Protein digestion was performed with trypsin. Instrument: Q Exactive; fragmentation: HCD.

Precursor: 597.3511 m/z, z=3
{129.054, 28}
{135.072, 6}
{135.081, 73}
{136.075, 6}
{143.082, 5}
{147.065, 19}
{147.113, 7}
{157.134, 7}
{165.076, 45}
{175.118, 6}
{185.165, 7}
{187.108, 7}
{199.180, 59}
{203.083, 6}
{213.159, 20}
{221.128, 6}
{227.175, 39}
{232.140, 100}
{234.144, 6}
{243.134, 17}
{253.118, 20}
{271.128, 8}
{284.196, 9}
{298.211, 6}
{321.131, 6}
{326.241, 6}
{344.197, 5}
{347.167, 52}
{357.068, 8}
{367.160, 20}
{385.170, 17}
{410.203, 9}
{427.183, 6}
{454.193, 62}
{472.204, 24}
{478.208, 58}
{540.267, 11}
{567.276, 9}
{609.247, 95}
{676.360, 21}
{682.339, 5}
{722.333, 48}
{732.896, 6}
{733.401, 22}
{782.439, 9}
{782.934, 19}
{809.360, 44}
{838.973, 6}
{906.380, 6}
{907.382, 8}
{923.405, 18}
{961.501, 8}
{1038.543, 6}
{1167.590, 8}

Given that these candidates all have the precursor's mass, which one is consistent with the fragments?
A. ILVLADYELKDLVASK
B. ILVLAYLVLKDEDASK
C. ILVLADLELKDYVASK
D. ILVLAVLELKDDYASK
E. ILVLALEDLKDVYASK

The peptide is ILVLALEDLKDVYASK (E). Ion matches (b and y): 8 for A, 8 for B, 9 for C, 8 for D and 11 for E.

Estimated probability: 0.99
Fragment assignments: 136.08 [Imm-Y] | 147.11 [y(1)] | 199.18 [a(2)] | 227.18 [b(2)] | 234.14 [y(2)] | 326.24 [b(3)] | 676.36 [y(12)(2+)] | 682.34 [y(6)] | 732.90 [y(13)(2+)] | 782.44 [y(14)(2+)] | 838.97 [y(15)(2+)] | 1038.54 [y(9)] | 1167.59 [y(10)]